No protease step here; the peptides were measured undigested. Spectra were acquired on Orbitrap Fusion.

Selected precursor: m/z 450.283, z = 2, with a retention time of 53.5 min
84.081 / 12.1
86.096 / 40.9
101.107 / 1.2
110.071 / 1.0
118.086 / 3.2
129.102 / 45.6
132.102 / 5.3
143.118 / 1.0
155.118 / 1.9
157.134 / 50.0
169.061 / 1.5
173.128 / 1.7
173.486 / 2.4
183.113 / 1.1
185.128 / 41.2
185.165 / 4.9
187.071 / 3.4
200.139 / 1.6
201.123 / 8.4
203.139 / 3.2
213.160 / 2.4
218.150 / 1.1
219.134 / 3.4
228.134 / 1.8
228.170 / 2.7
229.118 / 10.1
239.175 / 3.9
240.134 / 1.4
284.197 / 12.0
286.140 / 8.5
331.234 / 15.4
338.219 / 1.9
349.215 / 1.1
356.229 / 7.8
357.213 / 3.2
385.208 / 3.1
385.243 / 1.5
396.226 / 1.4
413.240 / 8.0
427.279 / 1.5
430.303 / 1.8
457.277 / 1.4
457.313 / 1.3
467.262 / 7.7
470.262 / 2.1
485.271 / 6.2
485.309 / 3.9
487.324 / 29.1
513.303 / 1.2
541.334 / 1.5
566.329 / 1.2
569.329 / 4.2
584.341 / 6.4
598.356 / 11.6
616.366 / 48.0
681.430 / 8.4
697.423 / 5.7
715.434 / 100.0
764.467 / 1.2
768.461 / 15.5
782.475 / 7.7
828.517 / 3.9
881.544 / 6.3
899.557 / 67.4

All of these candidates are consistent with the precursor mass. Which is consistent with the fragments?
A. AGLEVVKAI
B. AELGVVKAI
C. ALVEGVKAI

Answer: C

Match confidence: 99%
Ion assignments: 84.081 Imm-K-NH3; 86.096 Imm-L/I; 101.107 Imm-K; 132.102 y1; 157.134 a2; 169.061 internal-EG-H2O; 185.128 b2; 185.165 internal-LV-CO; 187.071 internal-EG; 200.139 internal-KA; 201.123 internal-VE-CO; 203.139 y2; 213.160 internal-LV; 228.170 internal-VK; 229.118 internal-VE; 284.197 b3; 286.140 internal-VEG; 331.234 y3; 349.215 b7++; 356.229 internal-GVKA; 385.208 internal-VEGV; 385.243 a4; 413.240 b4; 430.303 y4; 470.262 b5; 487.324 y5; 541.334 a6; 569.329 b6; 598.356 y6-H2O; 616.366 y6; 697.423 b7; 715.434 y7; 768.461 b8; 828.517 y8; 899.557 precursor